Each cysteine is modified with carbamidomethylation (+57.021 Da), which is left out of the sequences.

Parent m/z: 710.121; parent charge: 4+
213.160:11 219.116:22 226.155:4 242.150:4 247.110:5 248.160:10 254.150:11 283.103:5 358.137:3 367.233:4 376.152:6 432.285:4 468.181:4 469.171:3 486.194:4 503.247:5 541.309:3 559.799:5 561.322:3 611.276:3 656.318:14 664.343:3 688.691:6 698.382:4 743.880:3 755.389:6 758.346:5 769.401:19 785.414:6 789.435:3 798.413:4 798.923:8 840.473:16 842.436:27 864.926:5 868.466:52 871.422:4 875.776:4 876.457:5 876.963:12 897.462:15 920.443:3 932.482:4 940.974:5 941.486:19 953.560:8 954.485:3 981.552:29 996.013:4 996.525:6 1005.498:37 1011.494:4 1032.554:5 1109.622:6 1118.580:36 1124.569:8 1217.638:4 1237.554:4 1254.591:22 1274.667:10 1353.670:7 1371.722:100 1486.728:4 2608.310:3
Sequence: IVGDRPMVIQGNADPGVLYGSHEAITK
Est. probability: 0.99
Chemical formula: C124H201N35O39S
Calculated monoisotopic mass: 2836.4542 Da
Explained intensity: 65%
Bonds covered: 18 of 26
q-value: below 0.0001
Protein's organism: Sordaria macrospora
Stretches of unproven order: I1-V2, G3-R5, P6-M7, G11-A13, A24-I25, T26-K27
Ions assigned:
  1371.722 y13+
  868.466 b8+
  1005.498 y9+
  1118.580 y10+
  981.552 b9+
  842.436 y8+
  769.401 b7+
  840.473 a8+
  213.160 b2+
  254.150 internal PGV
  248.160 y2+
  1274.667 y12+
  953.560 a9+
  1353.670 y26-H2O++
  785.414 y7+
  1109.622 b10+
  864.926 y17++
  503.247 y9++
  559.799 y10++
  1217.638 y11+
  367.233 internal PGVL
  698.382 y6+
  242.150 internal IQ
  432.285 y4+
  875.776 y25+++
  743.880 y14++
  561.322 y5+
  920.443 y18-NH3++
  358.137 internal GNAD
  541.309 b5+

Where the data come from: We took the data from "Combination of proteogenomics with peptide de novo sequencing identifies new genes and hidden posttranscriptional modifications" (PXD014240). The sample analysed here came from Sordaria macrospora. Sample conditions: strain: R19027 (wild type); genotype: wild type; genome: PRJNA391581; material: mycelium; time: 7 days; medium: BMM liquid medium; method: trypsin digestion, pH 8. Enzyme: trypsin.